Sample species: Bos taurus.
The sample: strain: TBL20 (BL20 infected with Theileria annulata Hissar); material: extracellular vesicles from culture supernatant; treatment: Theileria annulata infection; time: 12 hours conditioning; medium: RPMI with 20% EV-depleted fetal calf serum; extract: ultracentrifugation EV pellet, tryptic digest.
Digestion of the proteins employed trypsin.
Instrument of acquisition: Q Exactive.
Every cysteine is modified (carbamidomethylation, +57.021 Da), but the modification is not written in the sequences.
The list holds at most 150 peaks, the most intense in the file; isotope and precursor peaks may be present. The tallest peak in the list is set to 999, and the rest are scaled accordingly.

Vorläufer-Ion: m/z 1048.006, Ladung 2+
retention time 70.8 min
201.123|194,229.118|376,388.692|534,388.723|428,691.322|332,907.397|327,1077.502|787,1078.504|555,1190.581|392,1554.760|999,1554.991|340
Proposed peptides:
- DLVTEEAFLGITDQETEGK (90%)
Modifications: none | Monoisotopic mass: 2094.0005 Da | Cleavages seen: 5 of 18 | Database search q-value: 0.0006 | From protein: Mannose-binding protein C (MBL, O02659) | Protein positions: 177-195 | Observed mass: 2093.997 Da
Marked peaks:
- 691.322: y(6)
- 907.397: y(8) +TD
- 1077.502: y(10) +GI
- 1190.581: y(11) +L
- 229.118: b(2) +DL
- 201.123: a(2)
- 1078.504: y(10) M+1